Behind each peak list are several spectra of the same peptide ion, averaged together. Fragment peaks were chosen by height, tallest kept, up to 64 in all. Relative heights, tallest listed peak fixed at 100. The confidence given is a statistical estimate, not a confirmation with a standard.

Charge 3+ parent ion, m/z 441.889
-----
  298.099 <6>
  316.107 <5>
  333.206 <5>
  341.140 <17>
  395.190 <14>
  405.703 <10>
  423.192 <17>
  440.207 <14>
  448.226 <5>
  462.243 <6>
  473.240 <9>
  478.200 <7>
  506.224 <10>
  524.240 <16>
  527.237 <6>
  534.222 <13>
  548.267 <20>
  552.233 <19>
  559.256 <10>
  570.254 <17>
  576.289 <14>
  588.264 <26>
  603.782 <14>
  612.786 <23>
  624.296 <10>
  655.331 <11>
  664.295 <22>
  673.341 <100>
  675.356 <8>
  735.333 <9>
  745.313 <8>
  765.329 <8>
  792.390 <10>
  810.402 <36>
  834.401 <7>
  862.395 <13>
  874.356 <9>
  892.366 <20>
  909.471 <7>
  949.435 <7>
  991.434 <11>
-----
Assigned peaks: y6 (673.341), y7 (810.402), y11++ (612.786), y10++ (548.267), int PNE (341.140), int GEVH (423.192), int PNEV (440.207), y5 (576.289), y11-H2O++ (603.782), b8 (862.395), y6-H2O (655.331), b9 (991.434), y7++ (405.703), y7-H2O (792.390), a8 (834.401), int HPNE (478.200), y8 (909.471), int EGE-H2O (298.099), int PNEVS (527.237), y3 (333.206), int VHPN (448.226), int EGE (316.107)
Likeliest peptide: VEGEVHPNEVSK
P(correct): 99%
Chemical formula: C56H90N16O21; Theoretical neutral mass: 1322.6466 Da; Share of listed intensity explained: 60%

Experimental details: Organism of origin: Zea mays. Fragmented by CID.